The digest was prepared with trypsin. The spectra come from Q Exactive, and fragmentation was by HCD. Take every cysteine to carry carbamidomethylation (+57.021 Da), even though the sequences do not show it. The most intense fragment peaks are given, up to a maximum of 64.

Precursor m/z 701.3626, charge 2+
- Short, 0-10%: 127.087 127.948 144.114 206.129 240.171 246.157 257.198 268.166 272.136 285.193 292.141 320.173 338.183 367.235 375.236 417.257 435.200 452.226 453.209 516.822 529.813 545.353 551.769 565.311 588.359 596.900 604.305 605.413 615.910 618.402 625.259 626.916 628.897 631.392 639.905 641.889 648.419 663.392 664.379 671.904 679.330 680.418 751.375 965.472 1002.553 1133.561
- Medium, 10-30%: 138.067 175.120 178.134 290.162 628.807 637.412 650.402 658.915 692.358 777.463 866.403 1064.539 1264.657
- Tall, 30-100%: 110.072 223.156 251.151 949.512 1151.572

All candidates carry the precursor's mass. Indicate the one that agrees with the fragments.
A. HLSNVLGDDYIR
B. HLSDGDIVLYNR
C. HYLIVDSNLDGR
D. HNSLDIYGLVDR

Candidate B: HLSDGDIVLYNR.

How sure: very high, 99%
Interpreted peaks: 110.072 -> imm(H) | 175.120 -> y1 | 223.156 -> a2 | 251.151 -> b2 | 272.136 -> y2-NH3 | 320.173 -> b3-H2O | 338.183 -> b3 | 435.200 -> b4-H2O | 452.226 -> y3 | 453.209 -> b4 | 565.311 -> y4 | 625.259 -> b6 | 664.379 -> y5 | 692.358 -> prec-H2O++ | 777.463 -> y6 | 949.512 -> y8 | 1064.539 -> y9 | 1133.561 -> y10-H2O | 1151.572 -> y10 | 1264.657 -> y11